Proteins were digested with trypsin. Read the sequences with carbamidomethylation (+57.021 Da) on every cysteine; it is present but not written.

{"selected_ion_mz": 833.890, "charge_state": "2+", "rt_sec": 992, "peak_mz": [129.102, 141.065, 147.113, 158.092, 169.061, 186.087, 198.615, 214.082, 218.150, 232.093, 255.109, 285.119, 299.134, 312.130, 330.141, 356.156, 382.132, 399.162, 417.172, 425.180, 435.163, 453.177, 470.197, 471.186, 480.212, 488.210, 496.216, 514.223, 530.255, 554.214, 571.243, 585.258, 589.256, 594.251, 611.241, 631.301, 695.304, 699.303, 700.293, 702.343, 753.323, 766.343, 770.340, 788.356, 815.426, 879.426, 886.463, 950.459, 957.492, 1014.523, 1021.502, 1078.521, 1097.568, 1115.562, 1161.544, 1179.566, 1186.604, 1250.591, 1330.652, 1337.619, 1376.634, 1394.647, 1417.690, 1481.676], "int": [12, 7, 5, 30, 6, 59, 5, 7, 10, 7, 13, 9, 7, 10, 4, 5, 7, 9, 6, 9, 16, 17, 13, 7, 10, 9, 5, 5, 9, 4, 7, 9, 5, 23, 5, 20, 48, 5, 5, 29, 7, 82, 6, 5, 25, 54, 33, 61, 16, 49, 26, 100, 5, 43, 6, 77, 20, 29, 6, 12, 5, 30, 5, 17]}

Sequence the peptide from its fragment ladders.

Given a precursor m/z of 833.890 and a charge of 2+, the neutral mass equals 1665.765 Da.

Stepping through the y ions from the C-terminus, beginning from water plus a proton (19.018):
y1 147.113: +128.095 = K
y2 218.150: +71.037 = A
y4 480.212: +262.062 = tentatively D + M(+15.99), or M + M, order unknown
y5 594.251: +114.039 = N
y6 695.304: +101.053 = T
y7 766.343: +71.039 = A
y8 879.426: +113.083 = L/I
y9 950.459: +71.033 = A
y10 1021.502: +71.043 = A
y11 1078.521: +57.019 = G
y12 1179.566: +101.045 = T
y13 1250.591: +71.025 = A
y14 1337.619: +87.028 = S
y15 1394.647: +57.028 = G
y16 1481.676: +87.029 = S
Subtracting the last y ion from MH+: 185.10 = tentatively A + N, or G + K, or G + Q, order unknown

b series (read from the N-terminus; start 1.007, a proton):
b2 186.087: +185.080 = tentatively A + N, or G + Q, order unknown
b4 330.141: +144.054 = tentatively G + S, order unknown
b5 417.172: +87.031 = S
b6 488.210: +71.038 = A
b7 589.256: +101.046 = T
b ion 788.356: +199.100 = tentatively A + Q, order unknown

From these steps alone: [185.080]SGSATGAALATN[262.062]AK. Any L could be I.

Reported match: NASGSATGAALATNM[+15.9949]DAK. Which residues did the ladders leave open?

185.080: NA, 185.080 by calculation
262.062: M[+15.9949]D, 262.062 by calculation
The peptide's calculated mass is 1665.763 Da.

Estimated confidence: very strong, 99%
Ions assigned: 129.102 -> y1-H2O+; 147.113 -> y1+; 158.092 -> a2+; 169.061 -> b2-NH3+; 186.087 -> b2+; 214.082 -> int. SGS-H2O; 218.150 -> y2+; 232.093 -> int. SGS; 255.109 -> b3-H2O+; 312.130 -> b4-H2O+; 330.141 -> b4+; 399.162 -> b5-H2O+; 417.172 -> b5+; 470.197 -> b6-H2O+; 471.186 -> b6-NH3+; 480.212 -> y4+; 488.210 -> b6+; 530.255 -> y5-CH4SO+; 571.243 -> b7-H2O+; 589.256 -> b7+; 594.251 -> y5+; 631.301 -> y6-CH4SO+; 695.304 -> y6+; 699.303 -> b9-H2O+; 700.293 -> b9-NH3+; 702.343 -> y7-CH4SO+; 766.343 -> y7+; 770.340 -> b10-H2O+; 788.356 -> b10+; 815.426 -> y8-CH4SO+; 879.426 -> y8+; 886.463 -> y9-CH4SO+; 950.459 -> y9+; 1014.523 -> y11-CH4SO+; 1021.502 -> y10+; 1078.521 -> y11+; 1115.562 -> y12-CH4SO+; 1161.544 -> y12-H2O+; 1179.566 -> y12+; 1186.604 -> y13-CH4SO+; 1250.591 -> y13+; 1330.652 -> y15-CH4SO+; 1337.619 -> y14+; 1376.634 -> y15-H2O+; 1394.647 -> y15+; 1417.690 -> y16-CH4SO+; 1481.676 -> y16+